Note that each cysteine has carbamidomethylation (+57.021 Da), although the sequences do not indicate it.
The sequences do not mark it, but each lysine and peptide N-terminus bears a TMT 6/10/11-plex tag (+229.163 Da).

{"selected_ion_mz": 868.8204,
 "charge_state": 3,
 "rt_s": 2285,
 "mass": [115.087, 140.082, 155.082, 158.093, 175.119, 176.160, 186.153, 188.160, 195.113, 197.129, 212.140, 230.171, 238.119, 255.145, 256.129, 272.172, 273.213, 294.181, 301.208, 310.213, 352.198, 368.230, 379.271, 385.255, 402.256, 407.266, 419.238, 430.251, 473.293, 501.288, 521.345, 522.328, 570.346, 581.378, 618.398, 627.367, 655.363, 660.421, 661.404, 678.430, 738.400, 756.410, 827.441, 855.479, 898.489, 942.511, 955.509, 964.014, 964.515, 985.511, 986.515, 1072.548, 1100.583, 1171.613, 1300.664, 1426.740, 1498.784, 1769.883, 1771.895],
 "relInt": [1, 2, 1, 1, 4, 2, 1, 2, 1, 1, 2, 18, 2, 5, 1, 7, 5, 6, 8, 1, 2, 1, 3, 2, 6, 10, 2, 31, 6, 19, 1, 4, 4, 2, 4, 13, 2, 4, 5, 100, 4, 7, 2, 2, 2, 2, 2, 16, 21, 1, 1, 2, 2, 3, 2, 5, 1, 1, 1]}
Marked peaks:
y1 +R 175.12
y2 +P 272.17
y3 +L 385.26
y5 +PV 581.38
y6 +P 678.43
b1 +A 301.21
b2 +E 430.25
b3 +A 501.29
b5 +PG 655.36
b6 +T 756.41
b7 +V 855.48
b8 +S 942.51
b10 +SA 1100.58
b11 +A 1171.61
b12 +E 1300.66
b16++ 964.01
y1-NH3 158.09
y2-NH3 255.15
y3-NH3 368.23
y6-NH3 661.40
b6-H2O 738.40
b16-NH3++ 955.51
a1 273.21
a2 402.26
a3 473.29
a5 627.37
internal PG 155.08
internal PP 195.11
internal PV 197.13
internal PGT-H2O 238.12
internal PGT 256.13
internal PPV 294.18
internal PVL 310.21
internal PPVL 407.27
internal PKD 570.35
cleaved tag 230.17
b16++ 13C 964.52
Peptide: AEAPGTVSSAAEGPKDPPVLPR
Confidence: 0.99
Modified residues: only the fixed ones
Calculated mass: 2603.4325 Da
Intensity explained: 87%
Backbone bonds with an ion: 15 of 21
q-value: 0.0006
From protein: NudC domain-containing protein 3 (Nudcd3, Q8R1N4)
Taxon: Mus musculus

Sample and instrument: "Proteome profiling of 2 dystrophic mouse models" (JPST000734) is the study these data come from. Source species: Mus musculus. Recorded for this sample: strain: C57BL/6 background; material: tibialis anterior muscle; health: mixed: healthy and Duchenne muscular dystrophy models; time: 80 weeks of age; multiplexed genotypes: wild type, mdx, mdx52 (3 mice each); fraction: IEF fraction 57. The enzyme used for digestion was trypsin. Instrument and fragmentation method: Q Exactive, HCD.